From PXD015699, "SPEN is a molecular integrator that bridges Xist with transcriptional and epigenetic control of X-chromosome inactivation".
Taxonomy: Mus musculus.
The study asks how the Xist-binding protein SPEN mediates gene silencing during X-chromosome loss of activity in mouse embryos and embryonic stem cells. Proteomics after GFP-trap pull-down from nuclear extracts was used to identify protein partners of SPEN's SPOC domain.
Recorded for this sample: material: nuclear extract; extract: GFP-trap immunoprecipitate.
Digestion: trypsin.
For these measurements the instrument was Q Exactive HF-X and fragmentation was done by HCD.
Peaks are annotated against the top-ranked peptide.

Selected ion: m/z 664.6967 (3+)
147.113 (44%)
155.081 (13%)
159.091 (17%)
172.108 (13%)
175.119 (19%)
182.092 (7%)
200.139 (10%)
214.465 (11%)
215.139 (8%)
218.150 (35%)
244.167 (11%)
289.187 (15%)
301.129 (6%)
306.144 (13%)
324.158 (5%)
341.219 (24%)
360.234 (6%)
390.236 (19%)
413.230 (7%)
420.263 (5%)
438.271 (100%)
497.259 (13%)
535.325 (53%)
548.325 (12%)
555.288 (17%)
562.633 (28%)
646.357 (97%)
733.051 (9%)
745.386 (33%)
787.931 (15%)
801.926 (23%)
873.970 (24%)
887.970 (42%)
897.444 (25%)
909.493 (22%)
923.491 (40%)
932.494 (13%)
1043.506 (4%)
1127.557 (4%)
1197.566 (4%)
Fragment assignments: 147.113 is y1, 887.970 is b15^2, 923.491 is b16^2, 218.150 is y2, 745.386 is b12^2, 897.444 is b8, 873.970 is y15-H2O^2, 801.926 is b13^2, 390.236 is y4, 159.091 is immonium W, 289.187 is y3, 548.325 is y9^2, 200.139 is y2-H2O
Assignment: ARENIPTDRHIWITAAK
ID confidence: 0.90
Alternatives: n/a
Modified residues: none
Formula: C88H142N28O25
Calculated monoisotopic mass: 1991.0701 Da
Precursor error: -0.9 ppm
Bond coverage: 6 of 16
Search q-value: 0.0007
Protein: Pre-mRNA-processing factor 6 (Prpf6, Q91YR7)
Position in protein: 456-472
Protein's organism: Mus musculus
Order taken from the database: A1-D8, R9-W12